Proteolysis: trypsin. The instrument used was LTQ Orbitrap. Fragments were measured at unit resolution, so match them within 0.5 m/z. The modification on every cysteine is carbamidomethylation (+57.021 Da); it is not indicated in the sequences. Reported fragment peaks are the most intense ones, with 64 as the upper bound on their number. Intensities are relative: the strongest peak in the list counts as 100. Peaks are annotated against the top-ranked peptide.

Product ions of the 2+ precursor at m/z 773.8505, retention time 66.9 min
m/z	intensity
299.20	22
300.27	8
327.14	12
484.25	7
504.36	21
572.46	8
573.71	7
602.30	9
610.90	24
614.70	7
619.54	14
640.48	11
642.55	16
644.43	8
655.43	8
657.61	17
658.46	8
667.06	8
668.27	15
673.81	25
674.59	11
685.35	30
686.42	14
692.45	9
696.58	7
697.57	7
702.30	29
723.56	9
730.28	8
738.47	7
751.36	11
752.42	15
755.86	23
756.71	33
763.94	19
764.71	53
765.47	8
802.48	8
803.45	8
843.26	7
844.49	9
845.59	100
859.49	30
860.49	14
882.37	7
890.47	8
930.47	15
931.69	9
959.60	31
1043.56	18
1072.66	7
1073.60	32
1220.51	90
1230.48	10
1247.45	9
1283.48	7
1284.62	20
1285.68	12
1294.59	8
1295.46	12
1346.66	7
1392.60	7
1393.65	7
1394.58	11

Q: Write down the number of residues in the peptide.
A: A total of 12 residues.

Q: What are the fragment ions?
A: y4 = 504.36, y5 +D = 619.54, y7 +PE = 845.59, y8 +N = 959.60, y9 +N = 1073.60, y10 +F = 1220.51, y10²⁺ = 610.90, y11²⁺ +Y = 692.45, b2 +YY = 327.14, b5 +FNN = 702.30, b8 +PED = 1043.56, b10 +GF = 1247.45, b11 +F = 1394.58, b5-NH3 = 685.35, b10-NH3 = 1230.48, a2 = 299.20, a9 = 1072.66, p-H2O²⁺ = 764.71, b5-NH3 iso1 = 686.42

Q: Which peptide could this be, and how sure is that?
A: YYFNNPEDGFFK(+6)
ID confidence: confident

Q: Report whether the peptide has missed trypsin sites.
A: No, none.